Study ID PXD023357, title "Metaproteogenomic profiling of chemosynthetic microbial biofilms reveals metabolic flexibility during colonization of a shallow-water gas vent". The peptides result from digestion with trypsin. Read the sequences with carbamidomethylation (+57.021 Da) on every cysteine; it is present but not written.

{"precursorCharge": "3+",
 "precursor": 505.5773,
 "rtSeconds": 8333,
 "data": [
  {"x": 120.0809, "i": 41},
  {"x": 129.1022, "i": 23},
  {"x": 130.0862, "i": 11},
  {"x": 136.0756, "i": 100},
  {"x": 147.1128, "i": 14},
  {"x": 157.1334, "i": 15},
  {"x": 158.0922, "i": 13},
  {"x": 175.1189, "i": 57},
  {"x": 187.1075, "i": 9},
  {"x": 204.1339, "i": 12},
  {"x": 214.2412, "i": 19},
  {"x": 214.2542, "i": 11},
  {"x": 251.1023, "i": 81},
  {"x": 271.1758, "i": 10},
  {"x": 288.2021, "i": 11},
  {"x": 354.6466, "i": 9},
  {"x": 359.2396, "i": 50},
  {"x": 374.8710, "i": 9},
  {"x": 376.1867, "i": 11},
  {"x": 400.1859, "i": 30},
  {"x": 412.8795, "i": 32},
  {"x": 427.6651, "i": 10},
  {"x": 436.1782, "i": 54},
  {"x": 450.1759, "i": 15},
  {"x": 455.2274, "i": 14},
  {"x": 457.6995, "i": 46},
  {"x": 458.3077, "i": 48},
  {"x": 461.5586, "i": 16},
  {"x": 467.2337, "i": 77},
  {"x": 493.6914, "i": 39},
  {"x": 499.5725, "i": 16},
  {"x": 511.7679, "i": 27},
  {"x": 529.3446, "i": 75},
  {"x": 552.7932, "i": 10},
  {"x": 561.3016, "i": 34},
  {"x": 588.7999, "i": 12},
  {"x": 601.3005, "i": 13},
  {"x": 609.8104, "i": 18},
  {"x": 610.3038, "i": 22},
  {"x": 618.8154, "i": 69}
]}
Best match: DYDVLLNDAVALR and a calcium ion in place of two protons (+37.947 Da), position not fixed by the fragments
Estimated confidence: good
Observed mass: 1513.710 Da
Peak labels: y1 (175.1189), y2 (288.2021), y3 (359.2396), y4 (458.3077), y5 (529.3446), y8^2+ (455.2274), y9^2+ (511.7679), y10^2+ (561.3016), y11^2+ (618.8154), y11^3+ (412.8795), y12^3+ (467.2337), y1-NH3 (158.0922), y2-NH3 (271.1758), y10-NH3^2+ (552.7932), y11-H2O^2+ (609.8104), y11-NH3^2+ (610.3038), a2 (251.1023), precursor-H2O^3+ (499.5725), imm. Y (136.0756)